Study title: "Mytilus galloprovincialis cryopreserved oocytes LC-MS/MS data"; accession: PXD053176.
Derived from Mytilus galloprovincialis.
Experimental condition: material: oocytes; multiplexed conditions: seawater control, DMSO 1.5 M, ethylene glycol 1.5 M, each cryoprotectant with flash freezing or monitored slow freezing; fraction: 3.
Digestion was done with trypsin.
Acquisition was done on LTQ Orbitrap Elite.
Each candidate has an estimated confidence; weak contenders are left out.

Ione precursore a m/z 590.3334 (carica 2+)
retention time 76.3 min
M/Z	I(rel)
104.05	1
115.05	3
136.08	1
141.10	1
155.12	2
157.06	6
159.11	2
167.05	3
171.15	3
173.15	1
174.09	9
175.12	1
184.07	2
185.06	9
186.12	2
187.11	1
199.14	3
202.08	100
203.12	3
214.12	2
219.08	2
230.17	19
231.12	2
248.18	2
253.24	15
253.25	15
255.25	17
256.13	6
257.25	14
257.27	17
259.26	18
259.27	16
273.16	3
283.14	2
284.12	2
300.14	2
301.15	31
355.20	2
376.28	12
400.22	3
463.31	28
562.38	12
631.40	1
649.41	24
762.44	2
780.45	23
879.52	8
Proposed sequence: SNVVMSVSK[+229.1629]
ID confidence: secure, 99%
Modified residues: a TMT 6/10/11-plex tag on K9; Elemental formula: C47[13C]4H91N12[15N]O16S; Calculated monoisotopic mass: 1178.6532 Da; Bonds covered: 7 of 8; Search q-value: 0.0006; Precursor neutral mass: 1178.652 Da; Residues whose order the peaks leave open: S1-N2
Labelled peaks:
* 202.08 = b2
* 301.15 = b3
* 463.31 = y2
* 649.41 = y4
* 780.45 = y5
* 230.17 = tag ion
* 562.38 = y3
* 376.28 = y1
* 185.06 = b2-NH3
* 174.09 = a2
* 879.52 = y6
* 203.12 = int VM-CO
* 273.16 = a3
* 171.15 = int VV-CO
* 199.14 = int VV
* 400.22 = b4
* 231.12 = int VM
* 186.12 = int NV-CO
* 219.08 = int MS
* 214.12 = int NV
* 184.07 = b2-H2O
* 284.12 = b3-NH3
* 159.11 = int SV-CO
* 762.44 = y5-H2O
* 283.14 = b3-H2O
* 631.40 = y4-H2O
* 187.11 = int SV
* 104.05 = immonium M